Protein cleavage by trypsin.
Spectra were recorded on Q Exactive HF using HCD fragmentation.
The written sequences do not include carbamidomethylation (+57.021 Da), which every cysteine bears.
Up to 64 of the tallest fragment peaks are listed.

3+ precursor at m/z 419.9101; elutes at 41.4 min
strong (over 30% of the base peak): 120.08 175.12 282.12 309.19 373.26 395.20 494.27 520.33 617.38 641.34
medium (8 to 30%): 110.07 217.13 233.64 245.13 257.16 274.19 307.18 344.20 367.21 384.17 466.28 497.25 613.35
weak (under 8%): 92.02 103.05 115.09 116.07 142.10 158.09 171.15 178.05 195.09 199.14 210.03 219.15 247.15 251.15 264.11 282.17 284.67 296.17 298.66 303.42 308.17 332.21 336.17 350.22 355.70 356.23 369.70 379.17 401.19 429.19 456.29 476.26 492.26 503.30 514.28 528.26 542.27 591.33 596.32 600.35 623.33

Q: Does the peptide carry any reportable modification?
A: No, none.

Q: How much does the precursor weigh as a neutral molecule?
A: 1256.708 Da, which is the difference m/z − 1.00728 multiplied by 3.

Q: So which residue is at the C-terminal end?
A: The residue is arginine (R).

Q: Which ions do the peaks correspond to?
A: {"175.12": "y1 +R", "274.19": "y2 +V", "373.26": "y3 +V", "520.33": "y4 +F", "617.38": "y5 +P", "309.19": "y5 2+", "282.12": "b3 +SGH", "395.20": "b4 +L", "494.27": "b5 +V", "641.34": "b6 +F", "369.70": "b7 2+ +P", "158.09": "y1-NH3", "257.16": "y2-NH3", "356.23": "y3-NH3", "503.30": "y4-NH3", "600.35": "y5-NH3", "264.11": "b3-H2O", "476.26": "b5-H2O", "623.33": "b6-H2O", "367.21": "a4", "466.28": "a5", "613.35": "a6", "171.15": "VV-CO internal", "195.09": "GH internal", "199.14": "VV internal", "217.13": "FP-CO internal", "219.15": "VF-CO internal", "245.13": "FP internal", "247.15": "VF internal", "251.15": "HL internal", "308.17": "GHL internal", "344.20": "VFP internal", "350.22": "HLV internal", "110.07": "immonium H", "120.08": "immonium F"}

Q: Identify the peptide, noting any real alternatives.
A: SGHLVFPFVVR
Chance of being right: 99%
Other contenders: none close

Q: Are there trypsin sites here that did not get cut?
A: The peptide contains none.

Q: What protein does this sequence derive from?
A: Putative Ubiquinone/menaquinone biosynthesis methyltransferase UbiE (NITINOP_1526, A0A0S4KR78), residues 267 to 277.

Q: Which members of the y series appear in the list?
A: y1, y2, y3, y4 and y5.

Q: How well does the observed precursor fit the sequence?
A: The error is +4.4 ppm, given a calculated m/z of 419.9083.